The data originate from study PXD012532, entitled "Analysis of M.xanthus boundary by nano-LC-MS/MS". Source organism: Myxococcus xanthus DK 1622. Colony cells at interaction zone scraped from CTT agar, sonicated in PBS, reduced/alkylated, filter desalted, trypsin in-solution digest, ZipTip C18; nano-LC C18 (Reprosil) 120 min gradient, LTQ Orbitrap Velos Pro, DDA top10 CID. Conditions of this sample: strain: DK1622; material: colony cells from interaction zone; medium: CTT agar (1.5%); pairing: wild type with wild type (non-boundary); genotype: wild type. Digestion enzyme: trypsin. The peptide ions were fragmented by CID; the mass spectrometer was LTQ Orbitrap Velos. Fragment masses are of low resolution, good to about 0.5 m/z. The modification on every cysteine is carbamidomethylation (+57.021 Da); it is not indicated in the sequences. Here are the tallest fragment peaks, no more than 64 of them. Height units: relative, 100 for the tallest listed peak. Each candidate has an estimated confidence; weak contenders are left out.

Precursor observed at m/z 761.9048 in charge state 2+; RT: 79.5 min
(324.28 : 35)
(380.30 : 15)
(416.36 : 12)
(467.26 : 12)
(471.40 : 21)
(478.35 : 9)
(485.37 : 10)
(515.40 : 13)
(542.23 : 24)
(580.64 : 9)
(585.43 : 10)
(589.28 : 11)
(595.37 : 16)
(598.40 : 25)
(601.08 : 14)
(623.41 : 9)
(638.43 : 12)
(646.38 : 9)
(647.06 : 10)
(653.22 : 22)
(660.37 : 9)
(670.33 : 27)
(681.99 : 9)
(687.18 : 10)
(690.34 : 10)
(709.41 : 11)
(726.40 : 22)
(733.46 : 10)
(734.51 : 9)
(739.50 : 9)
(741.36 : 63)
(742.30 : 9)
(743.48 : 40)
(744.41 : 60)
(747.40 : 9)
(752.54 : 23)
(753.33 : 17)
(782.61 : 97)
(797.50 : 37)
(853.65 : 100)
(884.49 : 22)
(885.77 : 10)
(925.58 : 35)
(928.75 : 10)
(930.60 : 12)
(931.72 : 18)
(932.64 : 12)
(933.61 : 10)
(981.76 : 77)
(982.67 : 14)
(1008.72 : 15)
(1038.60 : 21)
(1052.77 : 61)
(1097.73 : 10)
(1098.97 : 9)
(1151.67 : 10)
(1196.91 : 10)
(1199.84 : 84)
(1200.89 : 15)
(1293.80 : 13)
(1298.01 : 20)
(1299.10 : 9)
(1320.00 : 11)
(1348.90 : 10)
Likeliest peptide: YCFAQAPAVVVLGK - 0.99
Mass error: -4.2 ppm
Intensity explained: 47%
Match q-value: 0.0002
From protein: Peptidase, M16 (Pitrilysin) family (MXAN_3713, Q1D624)
Position in protein: 443-456
Taxon: Myxococcus xanthus
Neutral mass: 1521.795 Da
Order not shown by the fragments: Y1-C2, P7-V9, V11-K14
Annotated peaks: 853.65 (y9), 782.61 (y8), 1199.84 (y12), 981.76 (y10), 741.36 (b6), 1052.77 (y11), 324.28 (b2), 670.33 (b5), 542.23 (b4), 471.40 (b3), 1200.89 (y12 M+1), 982.67 (y10 M+1), 515.40 (y5), 416.36 (y4), 742.30 (b6 M+1)